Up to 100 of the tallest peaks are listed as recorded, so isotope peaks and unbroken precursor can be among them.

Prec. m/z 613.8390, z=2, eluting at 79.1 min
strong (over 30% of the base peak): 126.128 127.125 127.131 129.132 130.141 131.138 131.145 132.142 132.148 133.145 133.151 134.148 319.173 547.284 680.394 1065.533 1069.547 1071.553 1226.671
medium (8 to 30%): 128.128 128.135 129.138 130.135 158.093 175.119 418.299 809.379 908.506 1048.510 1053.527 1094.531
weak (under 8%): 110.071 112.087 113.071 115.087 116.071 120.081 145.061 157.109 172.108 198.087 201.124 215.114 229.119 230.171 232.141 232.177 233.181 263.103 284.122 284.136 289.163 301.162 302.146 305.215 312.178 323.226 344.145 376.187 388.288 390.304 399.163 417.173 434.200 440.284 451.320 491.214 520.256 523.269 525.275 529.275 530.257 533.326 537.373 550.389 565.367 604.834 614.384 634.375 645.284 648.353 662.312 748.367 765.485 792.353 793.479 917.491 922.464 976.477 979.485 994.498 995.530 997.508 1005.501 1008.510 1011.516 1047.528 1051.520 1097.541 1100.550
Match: [+304.2071]-LFDIDSGR (firm, 99%)
Theoretical neutral mass: 1225.6627 Da; Intensity explained: 71%; Cleavages seen: 7 of 7; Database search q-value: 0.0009; Protein's organism: Rattus norvegicus; Precursor neutral mass: 1225.663 Da
Ions assigned: 319.173 (y_3) | 1226.671 (precursor) | 127.125 (reporter) | 132.142 (reporter) | 132.148 (reporter) | 547.284 (y_5) | 129.132 (reporter) | 130.141 (reporter) | 131.138 (reporter) | 680.394 (b_3) | 126.128 (reporter) | 133.151 (reporter) | 131.145 (reporter) | 127.131 (reporter) | 133.145 (reporter) | 134.148 (reporter) | 130.135 (reporter) | 128.135 (reporter) | 908.506 (b_5) | 128.128 (reporter) | 175.119 (y_1) | 129.138 (reporter) | 418.299 (b_1) | 158.093 (y_1-NH3) | 809.379 (y_7) | 305.215 (cleaved tag) | 302.146 (y_3-NH3) | 215.114 (y_2-NH3) | 120.081 (imm F) | 390.304 (a_1) | 662.312 (y_6) | 793.479 (b_4) | 565.367 (b_2) | 434.200 (y_4) | 417.173 (y_4-NH3) | 112.087 (imm R-NH3) | 232.141 (y_2) | 645.284 (y_6-NH3) | 995.530 (b_6) | 604.834 (precursor-H2O++) | 491.214 (int. FDID) | 301.162 (y_3-H2O) | 530.257 (y_5-NH3) | 792.353 (y_7-NH3) | 376.187 (int. FDI) | 537.373 (a_2) | 529.275 (y_5-H2O) | 157.109 (y_1-H2O) | 344.145 (int. DID) | 765.485 (a_4)

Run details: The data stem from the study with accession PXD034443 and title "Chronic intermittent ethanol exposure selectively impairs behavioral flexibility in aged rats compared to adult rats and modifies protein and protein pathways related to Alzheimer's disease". The analysed material came from Rattus norvegicus. Experimental condition: material: hippocampus; time: young adult (8 weeks old at start); tmt mix: ethanol gavage and water gavage rats; fraction: 5. The proteins had been digested by trypsin. Mass spectrometer: Q Exactive HF.